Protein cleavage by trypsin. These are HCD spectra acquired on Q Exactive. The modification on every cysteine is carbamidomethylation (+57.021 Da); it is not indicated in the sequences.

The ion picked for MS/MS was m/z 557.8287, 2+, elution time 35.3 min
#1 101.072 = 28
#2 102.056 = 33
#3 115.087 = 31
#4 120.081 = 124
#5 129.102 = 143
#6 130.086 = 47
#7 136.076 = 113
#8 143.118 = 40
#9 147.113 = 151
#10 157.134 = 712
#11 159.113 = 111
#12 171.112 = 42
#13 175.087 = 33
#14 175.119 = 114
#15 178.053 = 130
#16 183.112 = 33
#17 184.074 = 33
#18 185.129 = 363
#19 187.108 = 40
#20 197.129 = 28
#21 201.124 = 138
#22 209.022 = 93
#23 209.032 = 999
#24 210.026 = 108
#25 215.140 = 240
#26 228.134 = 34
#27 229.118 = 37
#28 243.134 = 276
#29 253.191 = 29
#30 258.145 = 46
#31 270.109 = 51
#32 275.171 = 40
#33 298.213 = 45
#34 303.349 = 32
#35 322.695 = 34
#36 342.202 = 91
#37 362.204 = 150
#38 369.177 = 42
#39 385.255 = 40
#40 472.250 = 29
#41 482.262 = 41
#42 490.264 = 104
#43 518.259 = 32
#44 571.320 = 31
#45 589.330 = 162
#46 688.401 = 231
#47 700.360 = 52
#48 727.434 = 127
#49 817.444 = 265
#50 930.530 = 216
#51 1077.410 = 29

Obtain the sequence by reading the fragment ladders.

In neutral form, the 2+ precursor at m/z 557.8287 has a mass of 1113.643 Da.

y-ion series, C-terminus onward, starting at 19.018 (water plus a proton):
y1 147.113: +128.095 = K
y 275.171: +128.058 = perhaps Q, or A + G (order unknown)
y 362.204: +87.033 = S
y 490.264: +128.060 = Q
y 589.330: +99.066 = V
y 688.401: +99.071 = V
y 817.444: +129.043 = E
y 930.530: +113.086 = L/I
Going from the last y ion to the whole peptide (MH+): 184.12 = perhaps A + L/I (order unknown)

b ladder, starting at 1.007 for a proton, read from the N-terminus:
b2 185.129: +184.122 = perhaps A + L/I (order unknown)
b3 298.213: +113.084 = L/I

Result: [gap 184.122]LEVVQS[gap 128.058]K, incomplete where a mass is shown. Read L as L or I.

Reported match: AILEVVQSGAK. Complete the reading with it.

AI weighs 184.121, for the gap of 184.122.
GA weighs 128.059, for the gap of 128.058.
The whole peptide comes to 1113.639 Da, against 1113.643 measured.

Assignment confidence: near certain, 99%
Assigned peaks: 101.072 Q immonium, 102.056 E immonium, 129.102 y1-H2O, 130.086 y1-NH3, 147.113 y1, 157.134 a2, 185.129 b2, 201.124 y2-NH3, 215.140 internal LE-CO, 228.134 internal VQ, 229.118 internal EV, 243.134 internal LE, 258.145 y3-NH3, 275.171 y3, 298.213 b3, 342.202 internal LEV, 362.204 y4, 472.250 y5-H2O, 490.264 y5, 571.320 y6-H2O, 589.330 y6, 688.401 y7, 817.444 y8, 930.530 y9